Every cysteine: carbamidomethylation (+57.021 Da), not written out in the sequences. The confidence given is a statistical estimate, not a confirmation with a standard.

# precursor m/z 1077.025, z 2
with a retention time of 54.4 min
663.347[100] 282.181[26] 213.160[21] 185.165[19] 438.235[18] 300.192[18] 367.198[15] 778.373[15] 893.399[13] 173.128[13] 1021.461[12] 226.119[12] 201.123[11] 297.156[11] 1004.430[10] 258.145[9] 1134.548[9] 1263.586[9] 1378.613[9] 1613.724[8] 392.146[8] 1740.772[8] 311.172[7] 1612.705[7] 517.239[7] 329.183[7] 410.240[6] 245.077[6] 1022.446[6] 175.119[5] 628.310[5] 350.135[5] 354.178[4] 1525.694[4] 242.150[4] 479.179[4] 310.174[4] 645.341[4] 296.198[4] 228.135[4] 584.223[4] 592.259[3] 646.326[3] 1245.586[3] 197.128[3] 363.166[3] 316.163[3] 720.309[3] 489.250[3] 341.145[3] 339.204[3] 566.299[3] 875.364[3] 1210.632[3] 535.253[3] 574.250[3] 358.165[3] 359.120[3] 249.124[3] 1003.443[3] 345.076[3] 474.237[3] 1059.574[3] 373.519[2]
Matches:
* VLSIGASFDELQDDPQAGYK	confident, 99%
Molecular formula: C95H145N23O34
Calculated mass: 2152.0324 Da
Matched intensity: 82%
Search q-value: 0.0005
Order not shown by the fragments: V1-L2, G5-A6, Y19-K20
Peak annotations: internal LS-CO = 173.128; a(2) = 185.165; internal LS = 201.123; b(2) = 213.160; internal PQ = 226.119; internal LQ = 242.150; internal DE = 245.077; internal SIG = 258.145; b(3)-H2O = 282.181; internal PQA = 297.156; b(3) = 300.192; y(2) = 310.174; internal SIGA = 329.183; internal DPQ = 341.145; internal SFD = 350.135; internal PQAG = 354.178; internal QDD = 359.120; internal GASF = 363.166; y(3) = 367.198; internal FDE = 392.146; y(4) = 438.235; internal SFDE = 479.179; internal PQAGY = 517.239; y(5) = 566.299; y(6)-NH3 = 646.326; y(6) = 663.347; y(7) = 778.373; y(8) = 893.399; y(9)-H2O = 1003.443; y(9)-NH3 = 1004.430; y(9) = 1021.461; y(10) = 1134.548; y(11)-H2O = 1245.586; y(11) = 1263.586; y(12) = 1378.613; y(13) = 1525.694; y(14) = 1612.705; y(16) = 1740.772

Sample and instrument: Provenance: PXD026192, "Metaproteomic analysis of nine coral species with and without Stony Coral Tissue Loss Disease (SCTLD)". Recorded for this sample: organism: Meandrina meandrites; material: coral nubbin (tissue with skeleton). The proteins were cleaved with trypsin. MS instrument: Orbitrap Fusion Lumos.